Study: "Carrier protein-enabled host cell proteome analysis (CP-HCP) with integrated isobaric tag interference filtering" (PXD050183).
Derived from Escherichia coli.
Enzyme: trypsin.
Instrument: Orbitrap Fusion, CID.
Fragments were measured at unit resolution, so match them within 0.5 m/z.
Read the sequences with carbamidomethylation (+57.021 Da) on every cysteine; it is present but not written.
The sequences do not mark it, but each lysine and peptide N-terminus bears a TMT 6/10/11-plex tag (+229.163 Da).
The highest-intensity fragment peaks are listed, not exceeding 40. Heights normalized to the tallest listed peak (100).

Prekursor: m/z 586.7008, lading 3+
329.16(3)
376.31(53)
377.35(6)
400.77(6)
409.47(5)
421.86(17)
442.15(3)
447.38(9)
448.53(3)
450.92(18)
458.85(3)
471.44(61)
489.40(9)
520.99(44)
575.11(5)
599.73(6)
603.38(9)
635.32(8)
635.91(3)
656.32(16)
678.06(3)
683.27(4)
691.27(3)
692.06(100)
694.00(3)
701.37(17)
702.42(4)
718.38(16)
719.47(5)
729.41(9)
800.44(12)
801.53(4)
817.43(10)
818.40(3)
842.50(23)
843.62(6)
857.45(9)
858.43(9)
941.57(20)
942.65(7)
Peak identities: 376.31 [y1 +K]; 489.40 [y2 +L]; 603.38 [y3 +N]; 718.38 [y4 +D]; 817.43 [y5 +V]; 458.85 [y6²⁺ +V]; 729.41 [b5]; 842.50 [b6 +L]; 421.86 [b6²⁺]; 941.57 [b7 +V]; 471.44 [b7²⁺]; 520.99 [b8²⁺ +V]; 635.32 [b10²⁺ +DN]; 692.06 [b11²⁺ +L]; 701.37 [y4-NH3]; 800.44 [y5-NH3]; 377.35 [y1+i]; 702.42 [y4-NH3+i]; 719.47 [y4+i]; 801.53 [y5-NH3+i]; 818.40 [y5+i]; 843.62 [b6+i]; 942.65 [b7+i]
Proposed peptide: GITDILVVDNLK
ID confidence: near certain
Mods: only the fixed ones
Chemical formula: C74[13C]8H142N16[15N]2O23
Precursor error: +5.8 ppm
Source protein: ADP-L-glycero-D-manno-heptose-6-epimerase (hldD, P67911)
Protein's organism: Escherichia coli
Measured neutral mass: 1757.081 Da